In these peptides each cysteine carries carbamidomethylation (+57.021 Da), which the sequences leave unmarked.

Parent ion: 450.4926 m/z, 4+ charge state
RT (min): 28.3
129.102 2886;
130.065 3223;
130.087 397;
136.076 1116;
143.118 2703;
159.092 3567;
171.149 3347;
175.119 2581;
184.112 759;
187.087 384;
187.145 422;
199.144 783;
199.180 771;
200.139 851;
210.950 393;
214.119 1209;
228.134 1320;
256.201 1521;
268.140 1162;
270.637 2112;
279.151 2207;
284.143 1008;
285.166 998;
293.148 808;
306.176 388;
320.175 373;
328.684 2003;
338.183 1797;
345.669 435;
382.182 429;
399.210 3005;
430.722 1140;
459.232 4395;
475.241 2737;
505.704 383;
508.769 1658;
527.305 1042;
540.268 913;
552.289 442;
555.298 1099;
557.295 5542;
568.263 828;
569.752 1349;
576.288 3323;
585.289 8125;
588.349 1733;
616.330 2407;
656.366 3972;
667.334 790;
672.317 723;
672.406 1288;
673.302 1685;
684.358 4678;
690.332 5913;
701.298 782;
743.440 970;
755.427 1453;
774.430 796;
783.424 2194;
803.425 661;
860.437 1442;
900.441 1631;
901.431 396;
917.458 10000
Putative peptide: QRNWVVVGGLNTHYR
Chance of being right: 99%
Modifications: none
Cleavages seen: 12 of 14
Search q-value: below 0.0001
Protein's organism: Homo sapiens
Precursor neutral mass: 1797.941 Da
Stretches of unproven order: Q1-R2, G9-L10
Assigned peaks:
| m/z | ion |
|---|---|
| 175.119 | y1+ +R |
| 338.183 | y2+ +Y |
| 475.241 | y3+ +H |
| 576.288 | y4+ +T |
| 690.332 | y5+ +N |
| 345.669 | y5++ |
| 860.437 | y7+ +GL |
| 430.722 | y7++ |
| 917.458 | y8+ +G |
| 459.232 | y8++ |
| 508.769 | y9++ +V |
| 285.166 | b2+ +QR |
| 399.210 | b3+ +N |
| 585.289 | b4+ +W |
| 293.148 | b4++ |
| 684.358 | b5+ +V |
| 783.424 | b6+ +V |
| 672.317 | y5-H2O+ |
| 673.302 | y5-NH3+ |
| 268.140 | b2-NH3+ |
| 382.182 | b3-NH3+ |
| 568.263 | b4-NH3+ |
| 284.143 | b4-H2O++ |
| 667.334 | b5-NH3+ |
| 557.295 | a4+ |
| 656.366 | a5+ |
| 755.427 | a6+ |
| 171.149 | int VV-CO |
| 199.144 | int VV |
| 200.139 | int LN-CO |
| 214.119 | int VGG |
| 228.134 | int LN |
| 136.076 | imm. Y |
| 159.092 | imm. W |

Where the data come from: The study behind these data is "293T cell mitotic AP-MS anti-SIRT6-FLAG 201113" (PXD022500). Species: Homo sapiens. Experimental condition: strain: HEK293T; material: cells; treatment: paclitaxel (mitotic arrest); time: mitosis; medium: DMEM with 10% fetal bovine serum; extract: anti-FLAG immunoprecipitation, in-gel digest. Enzymatic digestion was performed using trypsin. Tandem mass spectra were obtained on Q Exactive HF by means of HCD fragmentation.